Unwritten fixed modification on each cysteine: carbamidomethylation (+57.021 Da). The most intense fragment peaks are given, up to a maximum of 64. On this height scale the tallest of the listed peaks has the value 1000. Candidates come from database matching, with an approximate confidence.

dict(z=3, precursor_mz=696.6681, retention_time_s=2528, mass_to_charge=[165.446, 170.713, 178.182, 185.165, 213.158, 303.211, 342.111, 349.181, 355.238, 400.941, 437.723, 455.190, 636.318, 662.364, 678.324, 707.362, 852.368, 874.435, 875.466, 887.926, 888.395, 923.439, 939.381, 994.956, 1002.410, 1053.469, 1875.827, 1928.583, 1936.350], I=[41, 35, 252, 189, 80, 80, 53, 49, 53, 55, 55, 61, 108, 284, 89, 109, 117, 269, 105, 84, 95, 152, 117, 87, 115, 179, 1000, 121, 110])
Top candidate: VLTANEEDENVPDPFDKR
Estimated confidence: 0.90
Modified residues: none; Formula: C89H138N24O34; Calculated mass: 2086.9807 Da; Cleavages seen: 6 of 17; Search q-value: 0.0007; Measured neutral mass: 2086.982 Da; Order taken from the database: T3-A4, N5-V11, P12-D13, P14-D16, K17-R18
Fragment matches: 1875.827 (y16), 662.364 (y5), 874.435 (y7), 185.165 (a2), 852.368 (y14^2), 994.956 (y17^2), 213.158 (b2), 303.211 (y2), 437.723 (y7^2)

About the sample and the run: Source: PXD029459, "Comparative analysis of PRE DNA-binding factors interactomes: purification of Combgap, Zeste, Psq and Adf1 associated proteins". The sample derives from Drosophila melanogaster. Sample conditions: strain: S2 cells; material: nuclear extract; extract: immunoprecipitation eluate. The sample was digested using trypsin. Instrument = Orbitrap Fusion Lumos.